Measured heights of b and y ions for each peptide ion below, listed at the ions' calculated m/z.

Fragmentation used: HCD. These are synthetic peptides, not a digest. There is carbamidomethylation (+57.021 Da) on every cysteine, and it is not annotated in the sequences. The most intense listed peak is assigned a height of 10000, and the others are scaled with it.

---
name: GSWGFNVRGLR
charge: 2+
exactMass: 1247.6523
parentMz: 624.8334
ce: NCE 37
data:
  145.061: 836  # b2
  175.119: 10000  # y1
  288.203: 560  # y2
  300.701: 424  # y5^2
  345.224: 3721  # y3
  357.722: 646  # y6^2
  388.162: 959  # b4
  431.256: 630  # y7^2
  459.767: 1481  # y8^2
  501.326: 362  # y4
  552.807: 2881  # y9^2
  596.323: 1472  # y10^2
  600.394: 355  # y5
  714.437: 630  # y6
  861.505: 349  # y7
  904.442: 998  # b8
  918.527: 1224  # y8
  961.464: 859  # b9
  1074.548: 1451  # b10

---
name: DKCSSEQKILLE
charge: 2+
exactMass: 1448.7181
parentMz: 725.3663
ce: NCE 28
data:
  148.060: 2380  # y1
  244.129: 3992  # b2
  261.145: 8555  # y2
  374.229: 1481  # y3
  404.160: 4321  # b3
  482.214: 867  # b8^2
  487.313: 474  # y4
  491.192: 1763  # b4
  523.790: 283  # y9^2
  538.756: 7129  # b9^2
  578.224: 820  # b5
  595.298: 10000  # b10^2
  603.805: 156  # y10^2
  615.408: 1429  # y5
  651.840: 6714  # b11^2
  667.853: 1747  # y11^2
  707.266: 1377  # b6
  743.466: 802  # y6
  835.325: 2512  # b7
  872.509: 482  # y7
  959.541: 855  # y8
  963.420: 2460  # b8
  1046.573: 1560  # y9
  1076.504: 3938  # b9
  1189.588: 3472  # b10
  1206.604: 2257  # y10
  1302.672: 239  # b11

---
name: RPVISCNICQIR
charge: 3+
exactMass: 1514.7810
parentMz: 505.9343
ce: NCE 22
data:
  175.119: 1345  # y1
  288.203: 513  # y2
  288.650: 975  # y4^2
  345.192: 822  # y5^2
  353.230: 978  # b3
  414.213: 2119  # b7^2
  416.262: 1975  # y3
  466.314: 1564  # b4
  470.755: 2532  # b8^2
  482.229: 316  # y7^2
  525.745: 306  # y8^2
  550.771: 304  # b9^2
  553.346: 936  # b5
  576.292: 10000  # y4
  614.800: 473  # b10^2
  671.342: 410  # b11^2
  689.376: 1389  # y5
  713.376: 1113  # b6
  803.419: 970  # y6
  827.419: 4065  # b7
  940.503: 524  # b8
  963.450: 278  # y7

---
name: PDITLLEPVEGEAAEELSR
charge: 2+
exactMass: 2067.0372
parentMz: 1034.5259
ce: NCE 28
data:
  175.119: 170  # y1
  213.087: 1647  # b2
  262.151: 187  # y2
  326.171: 2339  # b3
  375.235: 247  # y3
  427.219: 1906  # b4
  504.278: 459  # y4
  540.303: 2727  # b5
  633.320: 399  # y5
  643.815: 241  # y12^2
  653.387: 2500  # b6
  704.357: 261  # y6
  775.394: 423  # y7
  782.429: 3357  # b7
  871.944: 56  # y16^2
  879.482: 145  # b8
  904.437: 152  # y8
  961.458: 980  # y9
  978.551: 247  # b9
  1090.501: 612  # y10
  1107.593: 147  # b10
  1189.570: 246  # y11
  1286.622: 10000  # y12
  1415.665: 3452  # y13
  1435.731: 56  # b14
  1528.749: 2026  # y14
  1641.833: 481  # y15
  1742.881: 260  # y16

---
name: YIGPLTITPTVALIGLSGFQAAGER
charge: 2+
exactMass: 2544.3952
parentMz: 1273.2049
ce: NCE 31
data:
  175.119: 2974  # y1
  277.155: 522  # b2
  304.162: 479  # y2
  334.176: 978  # b3
  361.183: 895  # y3
  432.220: 834  # y4
  503.257: 665  # y5
  544.313: 958  # b5
  645.361: 988  # b6
  758.445: 699  # b7
  778.384: 569  # y7
  835.406: 955  # y8
  859.492: 602  # b8
  922.438: 1688  # y9
  1035.522: 876  # y10
  1092.543: 5674  # y11
  1205.627: 2058  # y12
  1318.711: 1696  # y13
  1389.749: 3093  # y14
  1488.817: 636  # y15
  1589.865: 460  # y16
  1686.917: 10000  # y17
  1787.965: 5542  # y18
  1901.049: 1390  # y19

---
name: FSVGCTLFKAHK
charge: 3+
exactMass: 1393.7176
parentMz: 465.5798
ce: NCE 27
data:
  147.113: 1592  # y1
  235.108: 3193  # b2
  284.172: 415  # y2
  355.209: 718  # y3
  483.304: 645  # y4
  502.771: 1123  # y8^2
  531.282: 8374  # y9^2
  580.816: 10000  # y10^2
  624.332: 9268  # y11^2
  630.372: 1370  # y5
  743.456: 716  # y6
  844.504: 815  # y7
  1061.556: 721  # y9

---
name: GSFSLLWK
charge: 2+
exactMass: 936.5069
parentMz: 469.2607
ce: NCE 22
data:
  145.061: 3286  # b2
  147.113: 1743  # y1
  292.129: 344  # b3
  333.192: 2676  # y2
  379.161: 834  # b4
  397.234: 8101  # y6^2
  440.750: 1011  # y7^2
  446.276: 2566  # y3
  492.245: 387  # b5
  559.360: 2827  # y4
  605.329: 439  # b6
  646.392: 10000  # y5
  791.409: 418  # b7
  793.461: 9248  # y6

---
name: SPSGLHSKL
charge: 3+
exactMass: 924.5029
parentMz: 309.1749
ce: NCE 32
data:
  132.102: 5459  # y1
  185.092: 4253  # b2
  242.648: 5059  # y4^2
  260.197: 4011  # y2
  299.190: 1483  # y5^2
  327.700: 2961  # y6^2
  347.229: 6084  # y3
  371.216: 7544  # y7^2
  484.288: 10000  # y4
  579.289: 778  # b6
  597.372: 1155  # y5
  654.393: 1829  # y6
  741.425: 3960  # y7

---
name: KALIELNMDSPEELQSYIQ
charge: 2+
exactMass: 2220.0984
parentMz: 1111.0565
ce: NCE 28
data:
  147.076: 8398  # y1
  260.160: 10000  # y2
  426.307: 2952  # b4
  555.350: 1871  # b5
  638.314: 2124  # y5
  668.434: 2612  # b6
  735.861: 5073  # b13^2
  792.403: 1127  # b14^2
  856.432: 2749  # b15^2
  899.948: 4451  # b16^2
  913.518: 1766  # b8
  981.480: 1764  # b17^2
  1028.544: 2681  # b9
  1038.022: 4092  # b18^2
  1106.536: 1543  # y9
  1115.577: 4011  # b10
  1341.672: 1255  # b12
  1470.714: 1458  # b13